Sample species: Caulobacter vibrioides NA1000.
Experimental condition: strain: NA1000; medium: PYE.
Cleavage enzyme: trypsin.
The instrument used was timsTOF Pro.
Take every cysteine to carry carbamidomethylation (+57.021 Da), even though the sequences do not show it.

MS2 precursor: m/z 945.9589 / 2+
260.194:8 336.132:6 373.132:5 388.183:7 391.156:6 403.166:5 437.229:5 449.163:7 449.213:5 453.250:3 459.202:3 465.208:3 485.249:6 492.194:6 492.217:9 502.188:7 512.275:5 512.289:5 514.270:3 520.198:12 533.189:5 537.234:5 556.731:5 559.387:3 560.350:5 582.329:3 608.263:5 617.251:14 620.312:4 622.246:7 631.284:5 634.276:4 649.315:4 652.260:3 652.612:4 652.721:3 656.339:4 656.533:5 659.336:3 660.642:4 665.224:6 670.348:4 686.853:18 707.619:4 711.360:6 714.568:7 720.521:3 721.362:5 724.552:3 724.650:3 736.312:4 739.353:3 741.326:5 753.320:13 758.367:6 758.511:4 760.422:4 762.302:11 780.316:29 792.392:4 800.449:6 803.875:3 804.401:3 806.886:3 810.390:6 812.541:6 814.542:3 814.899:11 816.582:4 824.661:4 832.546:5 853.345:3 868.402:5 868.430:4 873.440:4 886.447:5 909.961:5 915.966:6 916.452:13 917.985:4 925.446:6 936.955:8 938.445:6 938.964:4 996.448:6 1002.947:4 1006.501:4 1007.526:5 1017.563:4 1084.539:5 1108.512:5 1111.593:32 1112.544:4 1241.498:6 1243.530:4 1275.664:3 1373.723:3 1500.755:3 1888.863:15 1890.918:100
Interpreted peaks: y2 +LK at 260.19, y8 at 804.40, y11 +PPL at 1111.59, y14 +EPY at 1500.76, b4 at 391.16, b5 +E at 520.20, b6 +P at 617.25, b7 +Y at 780.32, b5-H2O at 502.19, b7-H2O at 762.30, precursor-H2O 2+ at 936.96, GADE internal at 373.13
What it could be:
1. FGADEPYPPLEDSAAALK | 0.90
PTMs: none
Cleavages seen: 6 of 17
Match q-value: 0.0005